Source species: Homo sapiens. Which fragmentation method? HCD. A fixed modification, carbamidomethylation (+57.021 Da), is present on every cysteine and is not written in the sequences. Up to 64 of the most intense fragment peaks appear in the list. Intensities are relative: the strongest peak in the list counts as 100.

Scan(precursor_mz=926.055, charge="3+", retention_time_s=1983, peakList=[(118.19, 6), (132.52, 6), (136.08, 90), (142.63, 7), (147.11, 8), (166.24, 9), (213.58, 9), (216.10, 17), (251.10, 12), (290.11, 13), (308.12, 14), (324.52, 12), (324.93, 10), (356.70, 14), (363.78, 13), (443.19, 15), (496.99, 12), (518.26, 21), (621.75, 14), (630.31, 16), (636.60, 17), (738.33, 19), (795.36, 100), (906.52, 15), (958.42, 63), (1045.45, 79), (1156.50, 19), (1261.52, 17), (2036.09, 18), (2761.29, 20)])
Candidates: {"YSGYSSYGQSQSGYSQSYGGYENQK with an M+1 precursor": "90%"}
Modifications: none | Backbone bonds with an ion: 8 of 24 | Taxon: Homo sapiens | Neutral mass: 2775.143 Da (M+1 peak) | Order not shown by the fragments: Y1-S2, Y4-Q16, G20-Y21, E22-Q24
Fragment annotation:
mz,ion
136.08,immonium Y
147.11,y1
216.10,int QS
251.10,b2
290.11,b3-H2O
308.12,b3
518.26,y4
738.33,y6
795.36,y7
958.42,y8
1045.45,y9
1156.50,y10-NH3